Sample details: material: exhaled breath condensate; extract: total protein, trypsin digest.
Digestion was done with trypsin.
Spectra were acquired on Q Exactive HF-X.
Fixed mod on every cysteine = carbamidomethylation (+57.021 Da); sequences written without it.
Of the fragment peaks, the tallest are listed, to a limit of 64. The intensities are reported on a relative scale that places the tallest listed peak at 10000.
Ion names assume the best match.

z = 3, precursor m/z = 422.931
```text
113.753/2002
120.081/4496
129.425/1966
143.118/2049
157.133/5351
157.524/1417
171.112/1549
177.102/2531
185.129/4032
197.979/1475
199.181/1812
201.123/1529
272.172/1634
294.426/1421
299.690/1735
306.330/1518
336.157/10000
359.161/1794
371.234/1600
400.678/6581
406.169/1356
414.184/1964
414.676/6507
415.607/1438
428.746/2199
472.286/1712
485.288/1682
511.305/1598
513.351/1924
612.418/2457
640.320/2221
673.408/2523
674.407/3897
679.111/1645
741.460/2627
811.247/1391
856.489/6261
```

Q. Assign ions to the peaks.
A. 272.172 -> y2 +PR | 513.351 -> y4 +IK | 612.418 -> y5 +V | 741.460 -> y6 +E | 371.234 -> y6^2+ | 856.489 -> y7 +D | 428.746 -> y7^2+ | 485.288 -> y8^2+ +I | 185.129 -> b2 +LA | 157.133 -> a2

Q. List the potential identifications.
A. LAIIDEVIKPR
Estimated probability: 99%
Close rivals: none

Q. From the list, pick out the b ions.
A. b2.

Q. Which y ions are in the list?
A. y2, y4, y5, y6, y7 and y8.

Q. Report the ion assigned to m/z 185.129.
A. It is b2 at m/z 185.129: the first 2 residues (LA), charge 1+.